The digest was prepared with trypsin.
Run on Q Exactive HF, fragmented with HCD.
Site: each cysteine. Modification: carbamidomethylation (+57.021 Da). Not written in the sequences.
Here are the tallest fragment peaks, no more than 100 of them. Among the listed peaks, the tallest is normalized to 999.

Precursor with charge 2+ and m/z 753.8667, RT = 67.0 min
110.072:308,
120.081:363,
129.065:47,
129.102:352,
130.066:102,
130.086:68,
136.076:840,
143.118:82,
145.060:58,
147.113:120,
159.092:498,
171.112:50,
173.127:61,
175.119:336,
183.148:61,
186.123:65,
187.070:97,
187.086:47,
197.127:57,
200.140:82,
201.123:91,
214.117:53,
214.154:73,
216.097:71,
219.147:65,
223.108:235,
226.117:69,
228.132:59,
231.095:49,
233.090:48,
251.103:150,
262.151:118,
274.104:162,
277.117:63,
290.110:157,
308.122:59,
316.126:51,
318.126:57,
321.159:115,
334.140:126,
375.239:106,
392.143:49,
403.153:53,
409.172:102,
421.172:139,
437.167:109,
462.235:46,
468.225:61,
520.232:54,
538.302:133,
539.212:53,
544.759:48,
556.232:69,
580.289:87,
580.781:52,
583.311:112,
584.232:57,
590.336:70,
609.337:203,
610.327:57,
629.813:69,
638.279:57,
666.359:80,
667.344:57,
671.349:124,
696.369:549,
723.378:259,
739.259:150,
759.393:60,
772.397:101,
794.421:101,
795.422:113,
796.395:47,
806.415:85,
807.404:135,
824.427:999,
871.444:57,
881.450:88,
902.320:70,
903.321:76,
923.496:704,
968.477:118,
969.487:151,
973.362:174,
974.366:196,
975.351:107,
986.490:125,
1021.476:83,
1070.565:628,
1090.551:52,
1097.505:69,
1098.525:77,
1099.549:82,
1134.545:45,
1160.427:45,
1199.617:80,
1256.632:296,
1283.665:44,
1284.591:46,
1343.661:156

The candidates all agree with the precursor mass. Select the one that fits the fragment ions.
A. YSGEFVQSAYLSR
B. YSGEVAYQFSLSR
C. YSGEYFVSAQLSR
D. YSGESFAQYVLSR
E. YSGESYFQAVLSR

A, sequence YSGEFVQSAYLSR. Matched b and y fragment ions: 16 for A, 11 for B, 10 for C, 10 for D and 10 for E.

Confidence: 99%
Peak identities:
- y7, 824.427
- imm. Y, 136.076
- y8, 923.496
- y9, 1070.565
- y6, 696.369
- imm. F, 120.081
- y1, 175.119
- y11, 1256.632
- a2, 223.108
- y5, 609.337
- int(SGE), 274.104
- b3-H2O, 290.110
- y12, 1343.661
- b2, 251.103
- int(SGEF), 421.172
- y7-NH3, 807.404
- y4, 538.302
- int(GEF), 334.140
- y2, 262.151
- b4, 437.167
- y3, 375.239
- a4, 409.172
- int(GE), 187.070
- int(LS), 201.123
- y7-H2O, 806.415
- int(VQ-CO), 200.140
- y10, 1199.617
- int(QS), 216.097
- int(EF), 277.117
- int(LS-CO), 173.127
- int(VQ), 228.132
- b3, 308.122
- int(SG), 145.060
- b5, 584.232
- b2-H2O, 233.090
- int(FVQS), 462.235